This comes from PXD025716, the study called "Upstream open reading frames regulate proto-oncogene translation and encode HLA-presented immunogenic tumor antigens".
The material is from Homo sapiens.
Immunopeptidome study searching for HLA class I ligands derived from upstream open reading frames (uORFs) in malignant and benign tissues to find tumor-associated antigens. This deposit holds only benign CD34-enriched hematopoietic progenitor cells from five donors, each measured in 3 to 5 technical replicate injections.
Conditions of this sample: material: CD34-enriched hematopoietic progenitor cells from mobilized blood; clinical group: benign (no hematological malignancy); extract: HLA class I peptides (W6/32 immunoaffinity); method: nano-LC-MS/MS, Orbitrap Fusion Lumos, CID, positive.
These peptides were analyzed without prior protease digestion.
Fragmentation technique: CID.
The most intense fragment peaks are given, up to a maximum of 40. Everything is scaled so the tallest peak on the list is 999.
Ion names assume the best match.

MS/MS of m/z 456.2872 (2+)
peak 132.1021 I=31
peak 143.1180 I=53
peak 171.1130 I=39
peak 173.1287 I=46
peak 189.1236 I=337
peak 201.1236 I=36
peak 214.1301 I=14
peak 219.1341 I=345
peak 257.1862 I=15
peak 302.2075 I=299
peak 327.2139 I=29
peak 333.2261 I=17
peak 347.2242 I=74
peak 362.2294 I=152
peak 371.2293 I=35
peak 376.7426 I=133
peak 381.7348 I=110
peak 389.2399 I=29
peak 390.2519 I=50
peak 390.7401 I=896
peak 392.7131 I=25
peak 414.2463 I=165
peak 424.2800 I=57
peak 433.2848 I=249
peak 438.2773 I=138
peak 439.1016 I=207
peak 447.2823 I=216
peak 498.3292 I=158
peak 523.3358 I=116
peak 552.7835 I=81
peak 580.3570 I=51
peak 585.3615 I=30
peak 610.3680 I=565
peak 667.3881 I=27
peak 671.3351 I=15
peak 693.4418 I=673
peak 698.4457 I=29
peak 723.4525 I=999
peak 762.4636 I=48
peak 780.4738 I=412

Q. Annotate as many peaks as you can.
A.
y1 132.1021
y2-H2O 171.1130
internal-SL-CO 173.1287
y2 189.1236
internal-SL 201.1236
b2 214.1301
y3 302.2075
b7^2 362.2294
b8-H2O^2 381.7348
b8^2 390.7401
b4 414.2463
p-H2O^2 447.2823
y5 498.3292
b6 610.3680
y7 698.4457
b7 723.4525
b8-H2O 762.4636
b8 780.4738

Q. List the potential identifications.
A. GRSLPVLGL - probable, 95%
Probably co-isolated: GRLPVGLSL (2+, m/z 456.29): y2 219.1341, b3 327.2139, y4 389.2399, b5 523.3358, b6 580.3570, y6 585.3615, b7 693.4418